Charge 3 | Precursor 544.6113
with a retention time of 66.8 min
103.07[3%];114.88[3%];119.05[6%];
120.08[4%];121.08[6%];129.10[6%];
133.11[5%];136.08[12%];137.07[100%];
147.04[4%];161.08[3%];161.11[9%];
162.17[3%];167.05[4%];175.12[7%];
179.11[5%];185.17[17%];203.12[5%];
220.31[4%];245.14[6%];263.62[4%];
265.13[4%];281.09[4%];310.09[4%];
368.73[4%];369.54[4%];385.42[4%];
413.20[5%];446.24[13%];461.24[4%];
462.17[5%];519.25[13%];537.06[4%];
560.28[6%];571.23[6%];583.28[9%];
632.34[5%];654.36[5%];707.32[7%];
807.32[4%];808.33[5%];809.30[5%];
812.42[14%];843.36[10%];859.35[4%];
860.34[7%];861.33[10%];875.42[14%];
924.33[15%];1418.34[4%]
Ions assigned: 175.12 y_1, 446.24 y_4, 560.28 y_5, 707.32 y_6, 654.36 b_6, 812.42 b_8
Leading candidate: RPITADSALM[+15.9949]NPSSR - 0.90
Monoisotopic mass: 1630.8097 Da
Bond coverage: 6 of 14
Organism: Physcomitrium patens
Precursor neutral mass: 1630.812 Da

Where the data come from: The sample material stems from Physcomitrium patens. Conditions of this sample: material: protonema; treatment: low light; mixed genotypes: wild type background (plastid roGFP2 sensor line) and gr1 knockout. Protease used: trypsin. Which instrument and fragmentation? Q Exactive and HCD.